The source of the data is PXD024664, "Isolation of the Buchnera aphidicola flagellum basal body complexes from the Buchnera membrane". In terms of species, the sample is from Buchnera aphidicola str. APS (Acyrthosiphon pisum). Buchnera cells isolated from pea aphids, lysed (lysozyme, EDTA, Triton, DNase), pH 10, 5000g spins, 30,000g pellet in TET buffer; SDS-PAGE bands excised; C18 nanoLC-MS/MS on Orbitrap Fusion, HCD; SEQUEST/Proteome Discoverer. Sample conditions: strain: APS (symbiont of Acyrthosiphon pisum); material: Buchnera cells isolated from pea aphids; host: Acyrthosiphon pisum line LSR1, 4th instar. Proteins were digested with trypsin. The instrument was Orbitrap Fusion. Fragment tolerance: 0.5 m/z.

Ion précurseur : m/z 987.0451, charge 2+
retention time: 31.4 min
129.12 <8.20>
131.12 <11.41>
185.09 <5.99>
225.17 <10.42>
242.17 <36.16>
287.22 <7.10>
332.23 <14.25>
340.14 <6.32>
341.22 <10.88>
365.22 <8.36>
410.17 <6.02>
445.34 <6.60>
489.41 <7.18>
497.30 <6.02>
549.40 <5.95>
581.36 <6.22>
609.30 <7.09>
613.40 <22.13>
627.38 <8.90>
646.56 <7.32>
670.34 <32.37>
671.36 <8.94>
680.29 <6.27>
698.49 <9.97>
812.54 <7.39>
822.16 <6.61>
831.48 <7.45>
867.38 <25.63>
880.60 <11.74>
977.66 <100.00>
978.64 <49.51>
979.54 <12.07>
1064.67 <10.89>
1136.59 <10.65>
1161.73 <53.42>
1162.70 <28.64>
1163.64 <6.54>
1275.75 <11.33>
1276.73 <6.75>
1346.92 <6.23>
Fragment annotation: 129.12 y1-H2O, 225.17 b2-NH3, 242.17 b2, 332.23 y3, 341.22 b3, 410.17 b4-H2O, 445.34 y4, 489.41 y10++, 581.36 y12++, 609.30 b7-H2O, 613.40 y6, 627.38 b7, 670.34 y7, 671.36 y7 isotope, 680.29 b8-H2O, 698.49 b8, 812.54 b9, 880.60 y9, 977.66 y10, 1064.67 y11, 1161.73 y12, 1162.70 y12 isotope, 1275.75 y13, 1276.73 y13 isotope, 1346.92 y14
Likeliest peptide: LQVSAGAANPSPPIGPALGQK - 0.99
Mods: none
Formula: C87H145N25O27
Calculated mass: 1972.0742 Da
Share of listed intensity explained: 71%
Bonds covered: 12 of 20
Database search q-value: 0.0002
Precursor neutral mass: 1972.076 Da
Order not fixed by the main ion series: L1-Q2, S4-A7, P13-I14, P16-A17, G19-K21